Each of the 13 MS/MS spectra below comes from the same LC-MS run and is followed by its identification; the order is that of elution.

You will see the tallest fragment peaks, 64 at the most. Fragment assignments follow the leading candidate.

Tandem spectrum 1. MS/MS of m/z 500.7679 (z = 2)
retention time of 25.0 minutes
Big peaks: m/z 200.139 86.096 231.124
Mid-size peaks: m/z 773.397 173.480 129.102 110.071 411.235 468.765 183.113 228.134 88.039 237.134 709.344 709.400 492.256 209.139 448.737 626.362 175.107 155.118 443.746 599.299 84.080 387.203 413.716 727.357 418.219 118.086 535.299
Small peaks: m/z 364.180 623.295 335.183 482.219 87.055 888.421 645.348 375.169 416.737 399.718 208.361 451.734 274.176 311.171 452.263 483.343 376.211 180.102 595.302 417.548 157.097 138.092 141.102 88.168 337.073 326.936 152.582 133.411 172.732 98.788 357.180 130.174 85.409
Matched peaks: 118.086 (y1) | 175.107 (y2) | 274.176 (y3) | 411.235 (y4) | 626.362 (y6) | 773.397 (y7) | 387.203 (y7 2+) | 443.746 (y8 2+) | 228.134 (b2) | 375.169 (b3) | 727.357 (b6) | 364.180 (b6 2+) | 413.716 (b7 2+) | 157.097 (y2-H2O) | 709.400 (y7-CH4SO) | 311.171 (b3-CH4SO) | 709.344 (b6-H2O) | 87.055 (a1) | 200.139 (a2) | 468.765 (p-CH4SO 2+) | 492.256 (p-NH3 2+) | 209.139 (internal HV-CO) | 237.134 (internal HV) | 452.263 (internal SKHV) | 84.080 (immonium K-NH3) | 86.096 (immonium L/I) | 110.071 (immonium H)
Peptide matches: {"NLM[Oxidation]SKHVGV": "almost certain, 99%"}
Formula: C42H73N13O13S | Calculated monoisotopic mass: 999.5172 Da | Error: +4.1 ppm | Source protein: Zinc finger and BTB domain-containing protein 39 (ZBTB39, O15060) | Observed mass: 999.521 Da

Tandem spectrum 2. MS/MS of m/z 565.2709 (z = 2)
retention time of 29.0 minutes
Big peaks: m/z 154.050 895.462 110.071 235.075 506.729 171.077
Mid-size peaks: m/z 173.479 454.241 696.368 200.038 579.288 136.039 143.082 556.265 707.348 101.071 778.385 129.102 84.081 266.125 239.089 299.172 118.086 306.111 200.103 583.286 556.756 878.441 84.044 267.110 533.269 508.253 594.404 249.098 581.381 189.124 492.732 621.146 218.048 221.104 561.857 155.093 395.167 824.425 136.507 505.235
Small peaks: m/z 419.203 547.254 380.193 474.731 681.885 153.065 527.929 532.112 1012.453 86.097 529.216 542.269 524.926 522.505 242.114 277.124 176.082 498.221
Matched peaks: 118.086 (y1) | 189.124 (y2) | 454.241 (y4) | 583.286 (y5) | 696.368 (y6) | 824.425 (y7) | 895.462 (y8) | 235.075 (b2) | 306.111 (b3) | 547.254 (b5) | 1012.453 (b9) | 506.729 (b9 2+) | 299.172 (y3-H2O) | 878.441 (y8-NH3) | 171.077 (b2-CH4SO) | 242.114 (b3-CH4SO) | 498.221 (b9-NH3 2+) | 533.269 (p-CH4SO 2+) | 556.265 (p-H2O 2+) | 556.756 (p-NH3 2+) | 380.193 (internal LEH) | 395.167 (internal EHQ) | 508.253 (internal QLEH) | 84.044 (immonium E-H2O) | 86.097 (immonium L/I) | 101.071 (immonium Q) | 110.071 (immonium H)
Peptide matches: {"SM[Oxidation]AQLEHQAV": "almost certain, 99%"}
Formula: C46H76N14O17S | Calculated monoisotopic mass: 1128.5234 Da | Error: +3.4 ppm | Source protein: Pre-mRNA-splicing factor SPF27 (BCAS2, O75934) | Observed mass: 1128.527 Da

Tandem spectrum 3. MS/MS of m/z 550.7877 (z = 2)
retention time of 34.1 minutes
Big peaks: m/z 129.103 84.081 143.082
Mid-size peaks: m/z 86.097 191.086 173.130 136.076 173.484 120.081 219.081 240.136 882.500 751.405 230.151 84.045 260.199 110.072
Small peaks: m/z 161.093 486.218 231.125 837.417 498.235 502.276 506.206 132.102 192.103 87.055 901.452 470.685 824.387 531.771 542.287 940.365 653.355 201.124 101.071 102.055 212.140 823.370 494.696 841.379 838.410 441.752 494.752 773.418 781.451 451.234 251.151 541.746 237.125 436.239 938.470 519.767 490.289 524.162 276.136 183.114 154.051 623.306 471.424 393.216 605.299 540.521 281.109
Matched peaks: 132.102 (y1) | 260.199 (y2) | 490.289 (y4) | 653.355 (y5) | 781.451 (y6) | 882.500 (y7) | 441.752 (y7 2+) | 219.081 (b2) | 841.379 (b7) | 823.370 (b7-H2O) | 191.086 (a2) | 393.216 (internal TKY) | 84.045 (immonium E-H2O) | 84.081 (immonium K-NH3) | 86.097 (immonium L/I) | 102.055 (immonium E) | 136.076 (immonium Y)
Peptide matches: {"SMTKYTEKL": "almost certain, 99%"}
Formula: C48H81N11O16S | Calculated monoisotopic mass: 1099.5583 Da | Error: +2.3 ppm | Source protein: Centrosomal protein of 41 kDa (CEP41, Q9BYV8) | Observed mass: 1099.561 Da

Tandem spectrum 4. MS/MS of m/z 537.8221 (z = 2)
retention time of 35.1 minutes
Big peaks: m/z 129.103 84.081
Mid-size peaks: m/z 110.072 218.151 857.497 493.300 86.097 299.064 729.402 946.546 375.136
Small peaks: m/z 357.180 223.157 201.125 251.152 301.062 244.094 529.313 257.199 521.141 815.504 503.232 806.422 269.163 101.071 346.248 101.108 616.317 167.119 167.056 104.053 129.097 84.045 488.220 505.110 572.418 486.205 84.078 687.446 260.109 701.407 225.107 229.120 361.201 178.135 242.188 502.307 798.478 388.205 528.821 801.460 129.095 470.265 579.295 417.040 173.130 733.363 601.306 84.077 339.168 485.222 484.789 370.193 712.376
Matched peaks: 218.151 (y2) | 346.248 (y3) | 572.418 (y5) | 687.446 (y6) | 815.504 (y7) | 946.546 (y8) | 388.205 (b3) | 503.232 (b4) | 616.317 (b5) | 729.402 (b6) | 857.497 (b7) | 493.300 (b8 2+) | 201.125 (y2-NH3) | 798.478 (y7-NH3) | 370.193 (b3-H2O) | 485.222 (b4-H2O) | 486.205 (b4-NH3) | 712.376 (b6-NH3) | 484.789 (b8-NH3 2+) | 101.108 (a1) | 701.407 (a6) | 528.821 (p-H2O 2+) | 529.313 (p-NH3 2+) | 357.180 (internal QDL) | 375.136 (internal MQD) | 470.265 (internal QDLL) | 488.220 (internal MQDL) | 84.045 (immonium Q-NH3) | 84.081 (immonium K-NH3) | 86.097 (immonium L/I) | 101.071 (immonium Q) | 104.053 (immonium M)
Peptide matches: {"KMQDLLKKA": "almost certain, 99%"}
Formula: C47H87N13O13S | Calculated monoisotopic mass: 1073.6267 Da | Error: +2.7 ppm | Source protein: Caspase-7 (CASP7, P55210) | Observed mass: 1073.630 Da

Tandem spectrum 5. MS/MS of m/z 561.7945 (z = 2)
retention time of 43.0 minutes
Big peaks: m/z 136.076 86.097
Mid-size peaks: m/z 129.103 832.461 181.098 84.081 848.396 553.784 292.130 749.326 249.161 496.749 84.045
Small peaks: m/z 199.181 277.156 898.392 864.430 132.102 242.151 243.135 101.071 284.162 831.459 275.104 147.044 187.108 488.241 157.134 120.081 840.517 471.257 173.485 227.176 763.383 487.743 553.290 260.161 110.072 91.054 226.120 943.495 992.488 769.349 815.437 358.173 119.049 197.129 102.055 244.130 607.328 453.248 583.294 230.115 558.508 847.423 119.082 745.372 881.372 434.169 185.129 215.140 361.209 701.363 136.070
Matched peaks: 132.102 (y1) | 260.161 (y2) | 361.209 (y3) | 831.459 (y7) | 292.130 (b2) | 242.151 (y2-H2O) | 243.135 (y2-NH3) | 471.257 (y8-H2O 2+) | 275.104 (b2-NH3) | 358.173 (internal NDK) | 84.045 (immonium Q-NH3) | 84.081 (immonium K-NH3) | 86.097 (immonium L/I) | 101.071 (immonium Q) | 136.076 (immonium Y)
Peptide matches: {"YQNDKITQL": "almost certain, 99%"}
Formula: C49H79N13O17 | Calculated monoisotopic mass: 1121.5717 Da | Error: +2.5 ppm | Observed mass: 1121.574 Da

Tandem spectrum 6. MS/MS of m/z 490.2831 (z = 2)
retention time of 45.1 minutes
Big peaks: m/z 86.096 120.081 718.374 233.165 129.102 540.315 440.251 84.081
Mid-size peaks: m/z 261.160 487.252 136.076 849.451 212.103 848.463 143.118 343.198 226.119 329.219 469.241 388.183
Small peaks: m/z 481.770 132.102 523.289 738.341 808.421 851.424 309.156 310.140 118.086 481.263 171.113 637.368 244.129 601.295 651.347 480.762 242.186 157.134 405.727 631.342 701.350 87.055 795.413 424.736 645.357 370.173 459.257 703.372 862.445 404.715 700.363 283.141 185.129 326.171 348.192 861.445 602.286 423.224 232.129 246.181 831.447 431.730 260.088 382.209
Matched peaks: 132.102 (y1) | 343.198 (y3) | 440.251 (y4) | 651.347 (y6) | 242.186 (b2) | 329.219 (b3) | 540.315 (b5) | 637.368 (b6) | 848.463 (b8) | 424.736 (b8 2+) | 326.171 (y3-NH3) | 423.224 (y4-NH3) | 523.289 (b5-NH3) | 481.770 (p-NH3 2+) | 309.156 (internal PNP) | 84.081 (immonium K-NH3) | 86.096 (immonium L/I) | 87.055 (immonium N)
Peptide matches: {"KLSPNPPNL": "almost certain, 99%"}
Formula: C44H74N12O13 | Calculated monoisotopic mass: 978.5498 Da | Error: +1.9 ppm | Source protein: SWI/SNF-related matrix-associated actin-dependent regulator of chromatin subfamily A member 4 (SMARCA4, P51532) | Observed mass: 978.552 Da
Probable co-eluting peptide: FISGDKVNV (2+, m/z 489.77): 118.086 (y1) | 232.129 (y2) | 261.160 (b2) | 348.192 (b3) | 631.342 (y6) | 718.374 (y7) | 861.445 (b8)

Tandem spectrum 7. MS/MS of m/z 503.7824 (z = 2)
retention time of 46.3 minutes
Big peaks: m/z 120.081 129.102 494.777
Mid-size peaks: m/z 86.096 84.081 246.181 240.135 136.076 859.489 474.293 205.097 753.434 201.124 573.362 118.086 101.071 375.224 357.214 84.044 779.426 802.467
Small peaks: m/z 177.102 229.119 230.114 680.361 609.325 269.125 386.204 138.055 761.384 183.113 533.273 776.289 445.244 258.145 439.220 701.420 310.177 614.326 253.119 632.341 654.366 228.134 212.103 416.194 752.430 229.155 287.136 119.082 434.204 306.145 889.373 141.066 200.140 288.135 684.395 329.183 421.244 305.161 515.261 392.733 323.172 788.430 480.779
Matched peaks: 118.086 (y1) | 246.181 (y2) | 375.224 (y3) | 474.293 (y4) | 573.362 (y5) | 701.420 (y6) | 802.467 (y7) | 859.489 (y8) | 205.097 (b2) | 306.145 (b3) | 434.204 (b4) | 533.273 (b5) | 632.341 (b6) | 761.384 (b7) | 445.244 (b8 2+) | 229.155 (y2-NH3) | 357.214 (y3-H2O) | 684.395 (y6-NH3) | 392.733 (y7-H2O 2+) | 421.244 (y8-H2O 2+) | 288.135 (b3-H2O) | 416.194 (b4-H2O) | 515.261 (b5-H2O) | 614.326 (b6-H2O) | 177.102 (a2) | 494.777 (p-H2O 2+) | 200.140 (internal QV-CO) | 201.124 (internal VE-CO) | 212.103 (internal TQ-H2O) | 228.134 (internal QV) | 229.119 (internal VE) | 230.114 (internal TQ) | 240.135 (internal EK-H2O) | 258.145 (internal EK) | 269.125 (internal GTQ-H2O) | 287.136 (internal GTQ) | 329.183 (internal TQV) | 386.204 (internal GTQV) | 84.044 (immonium E-H2O) | 84.081 (immonium K-NH3) | 101.071 (immonium Q) | 120.081 (immonium F)
Peptide matches: {"FGTQVVEKV": "almost certain, 99%"}
Formula: C46H75N11O14 | Calculated monoisotopic mass: 1005.5495 Da | Error: +0.7 ppm | Source protein: Complement C3 (C3, P01024) | Observed mass: 1005.550 Da

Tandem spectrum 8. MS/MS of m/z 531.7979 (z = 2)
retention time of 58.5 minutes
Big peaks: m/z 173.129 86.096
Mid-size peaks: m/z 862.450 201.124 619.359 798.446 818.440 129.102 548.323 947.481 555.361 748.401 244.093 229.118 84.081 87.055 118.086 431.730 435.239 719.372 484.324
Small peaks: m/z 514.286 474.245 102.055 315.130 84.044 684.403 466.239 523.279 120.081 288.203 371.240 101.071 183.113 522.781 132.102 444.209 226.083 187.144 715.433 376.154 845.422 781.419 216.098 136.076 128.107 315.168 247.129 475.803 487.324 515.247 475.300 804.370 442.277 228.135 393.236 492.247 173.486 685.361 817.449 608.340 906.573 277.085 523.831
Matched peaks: 132.102 (y1) | 487.324 (y4) | 715.433 (y6) | 201.124 (b2) | 817.449 (b7) | 228.135 (y2-H2O) | 229.118 (y2-NH3) | 183.113 (b2-H2O) | 173.129 (a2) | 523.279 (p-NH3 2+) | 376.154 (internal VM[Oxidation]E) | 84.044 (immonium E-H2O) | 84.081 (immonium K-NH3) | 86.096 (immonium L/I) | 87.055 (immonium N) | 102.055 (immonium E)
Peptide matches: {"TVM[Oxidation]EVKLNL": "almost certain, 99%"}
Formula: C46H83N11O15S | Calculated monoisotopic mass: 1061.5791 Da | Error: +2.0 ppm | Source protein: pre-mRNA 3' end processing protein WDR33 (WDR33, Q9C0J8) | Observed mass: 1061.581 Da
Probable co-eluting peptide: SLNEAIM[Oxidation]RL (2+, m/z 531.79): 288.203 (y2) | 315.168 (b3) | 435.239 (y3) | 444.209 (b4) | 515.247 (b5) | 548.323 (y4) | 619.359 (y5) | 748.401 (y6) | 862.450 (y7)

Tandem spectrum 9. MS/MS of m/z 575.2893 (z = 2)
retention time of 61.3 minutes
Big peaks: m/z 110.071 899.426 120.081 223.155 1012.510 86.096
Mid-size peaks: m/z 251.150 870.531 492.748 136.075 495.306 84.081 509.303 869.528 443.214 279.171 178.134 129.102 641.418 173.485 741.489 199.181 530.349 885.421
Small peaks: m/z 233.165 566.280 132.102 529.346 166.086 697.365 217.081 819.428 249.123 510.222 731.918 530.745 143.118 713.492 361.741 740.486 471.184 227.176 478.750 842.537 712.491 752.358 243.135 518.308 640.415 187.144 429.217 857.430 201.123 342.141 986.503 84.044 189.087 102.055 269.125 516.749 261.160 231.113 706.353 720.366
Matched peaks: 166.086 (y1) | 697.365 (y5) | 899.426 (y7) | 1012.510 (y8) | 251.150 (b2) | 885.421 (b7) | 443.214 (b7 2+) | 492.748 (b8 2+) | 223.155 (a2) | 857.430 (a7) | 566.280 (p-H2O 2+) | 201.123 (internal LS) | 84.044 (immonium E-H2O) | 86.096 (immonium L/I) | 102.055 (immonium E) | 110.071 (immonium H) | 120.081 (immonium F)
Peptide matches: {"HLSDREFVF": "almost certain, 98%"}
Formula: C53H76N14O15 | Calculated monoisotopic mass: 1148.5615 Da | Error: +2.3 ppm | Source protein: Alpha-ketoglutarate-dependent dioxygenase alkB homolog 3 (ALKBH3, Q96Q83) | Observed mass: 1148.564 Da

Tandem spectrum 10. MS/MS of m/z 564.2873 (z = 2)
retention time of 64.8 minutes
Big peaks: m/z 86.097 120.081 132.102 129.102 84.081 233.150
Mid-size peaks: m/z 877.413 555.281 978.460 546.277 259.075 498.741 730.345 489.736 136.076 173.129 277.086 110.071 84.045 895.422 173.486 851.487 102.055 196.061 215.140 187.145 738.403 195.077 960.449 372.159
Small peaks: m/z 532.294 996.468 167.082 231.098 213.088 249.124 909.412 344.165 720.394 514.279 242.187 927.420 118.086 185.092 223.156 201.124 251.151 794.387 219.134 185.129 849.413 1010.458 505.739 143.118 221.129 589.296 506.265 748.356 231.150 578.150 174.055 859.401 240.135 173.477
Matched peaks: 132.102 (y1) | 233.150 (y2) | 738.403 (y6) | 851.487 (y7) | 277.086 (b2) | 748.356 (b6) | 895.422 (b7) | 996.468 (b8) | 498.741 (b8 2+) | 215.140 (y2-H2O) | 720.394 (y6-H2O) | 213.088 (b2-CH4SO) | 259.075 (b2-H2O) | 372.159 (b3-H2O) | 730.345 (b6-H2O) | 877.413 (b7-H2O) | 978.460 (b8-H2O) | 489.736 (b8-H2O 2+) | 102.055 (a1) | 555.281 (p-H2O 2+) | 221.129 (internal FT-CO) | 231.098 (internal TE) | 242.187 (internal IK) | 249.124 (internal FT) | 506.265 (internal KTEF) | 84.045 (immonium E-H2O) | 84.081 (immonium K-NH3) | 86.097 (immonium L/I) | 120.081 (immonium F)
Peptide matches: {"EM[Oxidation]IKTEFTL": "almost certain, 99%"}
Formula: C50H82N10O17S | Calculated monoisotopic mass: 1126.5580 Da | Error: +1.8 ppm | Source protein: Telomeric repeat-binding factor 2 (TERF2, Q15554) | Observed mass: 1126.560 Da

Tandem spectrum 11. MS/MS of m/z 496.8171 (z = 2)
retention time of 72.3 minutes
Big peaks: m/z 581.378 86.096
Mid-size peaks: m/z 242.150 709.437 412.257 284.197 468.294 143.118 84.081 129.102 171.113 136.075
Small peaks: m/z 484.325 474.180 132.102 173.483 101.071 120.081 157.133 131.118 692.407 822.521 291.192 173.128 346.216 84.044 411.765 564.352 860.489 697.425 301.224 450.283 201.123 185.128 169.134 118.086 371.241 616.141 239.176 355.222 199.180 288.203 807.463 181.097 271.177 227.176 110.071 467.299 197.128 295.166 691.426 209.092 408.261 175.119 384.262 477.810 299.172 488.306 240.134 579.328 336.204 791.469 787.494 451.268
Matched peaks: 132.102 (y1) | 288.203 (y2) | 484.325 (y4) | 581.378 (y5) | 291.192 (y5 2+) | 709.437 (y6) | 355.222 (y6 2+) | 822.521 (y7) | 411.765 (y7 2+) | 171.113 (b2) | 284.197 (b3) | 412.257 (b4) | 271.177 (y2-NH3) | 467.299 (y4-NH3) | 564.352 (y5-NH3) | 692.407 (y6-NH3) | 143.118 (a2) | 384.262 (a4) | 488.306 (p-NH3 2+) | 169.134 (internal PV-CO) | 197.128 (internal PV) | 199.180 (internal LL-CO) | 227.176 (internal LL) | 242.150 (internal LQ) | 450.283 (internal PPVR) | 84.044 (immonium Q-NH3) | 86.096 (immonium L/I) | 101.071 (immonium Q)
Peptide matches: {"GLLQPPVRI": "almost certain, 99%"}
Formula: C46H81N13O11 | Calculated monoisotopic mass: 991.6179 Da | Error: +1.8 ppm | Source protein: Cell division cycle and apoptosis regulator protein 1 (CCAR1, Q8IX12) | Observed mass: 991.620 Da

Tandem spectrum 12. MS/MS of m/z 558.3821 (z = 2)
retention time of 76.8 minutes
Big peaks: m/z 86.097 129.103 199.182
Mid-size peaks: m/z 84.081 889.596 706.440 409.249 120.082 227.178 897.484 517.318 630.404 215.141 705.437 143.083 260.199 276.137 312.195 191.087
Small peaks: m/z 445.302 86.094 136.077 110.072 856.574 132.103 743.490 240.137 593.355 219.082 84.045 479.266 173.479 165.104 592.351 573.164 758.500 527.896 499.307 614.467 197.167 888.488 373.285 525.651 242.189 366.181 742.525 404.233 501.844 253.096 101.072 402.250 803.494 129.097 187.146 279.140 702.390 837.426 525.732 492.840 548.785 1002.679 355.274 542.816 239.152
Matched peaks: 132.103 (y1) | 260.199 (y2) | 373.285 (y3) | 614.467 (y5) | 742.525 (y6) | 889.596 (y7) | 445.302 (y7 2+) | 1002.679 (y8) | 501.844 (y8 2+) | 227.178 (b2) | 630.404 (b5) | 743.490 (b6) | 856.574 (b7) | 492.840 (b8 2+) | 242.189 (y2-H2O) | 355.274 (y3-H2O) | 199.182 (a2) | 276.137 (internal FQ) | 404.233 (internal FQK) | 517.318 (internal IFQK) | 84.045 (immonium Q-NH3) | 84.081 (immonium K-NH3) | 86.097 (immonium L/I) | 101.072 (immonium Q) | 120.082 (immonium F)
Peptide matches: {"LIFQKIIKL": "almost certain, 99%"}
Formula: C56H98N12O11 | Calculated monoisotopic mass: 1114.7478 Da | Error: +1.7 ppm | Observed mass: 1114.750 Da
Probable co-eluting peptide: ILHDLIPPPV (2+, m/z 557.34): 215.141 (y2) | 312.195 (y3) | 409.249 (y4) | 479.266 (b4) | 592.351 (b5) | 705.437 (b6)

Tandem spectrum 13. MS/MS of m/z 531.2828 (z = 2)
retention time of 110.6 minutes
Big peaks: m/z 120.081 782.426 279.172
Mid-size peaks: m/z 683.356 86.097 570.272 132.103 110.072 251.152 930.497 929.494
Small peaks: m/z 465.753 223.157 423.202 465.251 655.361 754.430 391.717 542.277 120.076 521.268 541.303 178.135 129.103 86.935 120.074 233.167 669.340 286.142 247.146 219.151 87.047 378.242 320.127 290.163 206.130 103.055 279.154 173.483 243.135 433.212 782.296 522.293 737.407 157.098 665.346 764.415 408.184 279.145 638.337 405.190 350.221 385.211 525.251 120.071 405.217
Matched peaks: 132.103 (y1) | 408.184 (y3) | 521.268 (y4) | 157.098 (b2) | 385.211 (b4) | 541.303 (b6) | 243.135 (y2-H2O) | 129.103 (a2) | 86.097 (immonium L/I)
Peptide matches: {"GVLDGVLM[Oxidation]EL": "highly likely, 90%"}
Formula: C46H80N10O16S | Calculated monoisotopic mass: 1060.5474 Da | Error: +3.4 ppm | Source protein: Malate dehydrogenase, cytoplasmic (MDH1, P40925) | Observed mass: 1060.551 Da
Probable co-eluting peptide: HLGDFLVFL (2+, m/z 530.80): 251.152 (b2) | 279.172 (y2) | 378.242 (y3) | 423.202 (b4) | 570.272 (b5) | 683.356 (b6) | 782.426 (b7) | 929.494 (b8)

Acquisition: The material is from Homo sapiens. The sample: run type: fraction series; strain: SK-N-MC expressing HLA-A*02:01; material: cells; health: Ewing sarcoma; treatment: interferon gamma; dose: 100 IU/mL; time: 24 h; extract: HLA class I peptides (bb7.2 immunoprecipitation); fraction: 5. The spectra come from peptides that were not subjected to protease digestion. Run on Orbitrap Fusion, fragmented with HCD.